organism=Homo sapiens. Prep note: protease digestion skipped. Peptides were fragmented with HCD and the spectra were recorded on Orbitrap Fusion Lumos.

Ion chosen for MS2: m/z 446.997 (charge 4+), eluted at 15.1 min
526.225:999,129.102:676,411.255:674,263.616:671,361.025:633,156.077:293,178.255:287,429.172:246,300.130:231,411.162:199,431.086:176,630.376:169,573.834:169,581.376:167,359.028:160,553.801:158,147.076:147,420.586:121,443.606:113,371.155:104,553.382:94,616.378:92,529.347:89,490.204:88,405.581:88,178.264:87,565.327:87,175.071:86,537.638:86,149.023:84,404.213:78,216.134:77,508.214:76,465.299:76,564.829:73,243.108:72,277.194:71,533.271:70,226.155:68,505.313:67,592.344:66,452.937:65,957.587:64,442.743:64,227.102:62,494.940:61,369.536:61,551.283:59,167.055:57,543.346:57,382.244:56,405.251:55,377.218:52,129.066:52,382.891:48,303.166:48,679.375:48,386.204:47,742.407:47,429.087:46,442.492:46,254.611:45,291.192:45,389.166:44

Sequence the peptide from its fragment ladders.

In neutral form, the 4+ precursor at m/z 446.997 has a mass of 1783.959 Da.

y-ion ladder, read starting at the C-terminus, from H2O plus a proton (19.018):
y1 156.077: +137.059 = H
y2 243.108: +87.031 = S
y3 300.130: +57.022 = G
y4 429.172: +129.042 = E
y5 526.225: +97.053 = P
Gap between the last y ion and the whole peptide (MH+): 1258.74 = an unread stretch

b series read N-terminus first; origin at a proton (1.007):
b2 175.071: +174.064 = a gap that could be A + C, or S + S
b3 303.166: +128.095 = K
b4 404.213: +101.047 = T
b5 551.283: +147.070 = F
b6 679.375: +128.092 = K

Across the two ladders, b 679.375 to the complement of y 526.225: 580.37 = an unread stretch

Putting the steps together: <gap 174.064>KTFK<gap 580.37>PEGSH. This is not a full sequence.

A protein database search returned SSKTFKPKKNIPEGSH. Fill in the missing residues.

174.064 = SS (calculated 174.064)
580.37 = PKKNI (calculated 580.370)
The peptide's calculated mass is 1783.958 Da.

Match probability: 99%
Matched peaks: 156.077 [y1]; 243.108 [y2]; 300.130 [y3]; 429.172 [y4]; 526.225 [y5]; 263.616 [y5(2+)]; 553.801 [y10(2+)]; 369.536 [y10(3+)]; 494.940 [y13(3+)]; 537.638 [y14(3+)]; 175.071 [b2]; 303.166 [b3]; 404.213 [b4]; 551.283 [b5]; 679.375 [b6]; 573.834 [b10(2+)]; 382.891 [b10(3+)]; 630.376 [b11(2+)]; 420.586 [b11(3+)]; 452.937 [b12(3+)]; 411.162 [y4-18]; 508.214 [y5-18]; 254.611 [y5-18(2+)]; 386.204 [b4-18]; 533.271 [b5-18]; 564.829 [b10-18(2+)]; 147.076 [a2]; 442.492 [p-18(4+)]; 442.743 [p-17(4+)]; 216.134 [int SK]; 226.155 [int KP]; 227.102 [int PE]; 371.155 [int PEGS]; 377.218 [int KTF]; 505.313 [int KTFK]; 581.376 [int PKKNI]; 565.327 [b10-18(2+) 13C]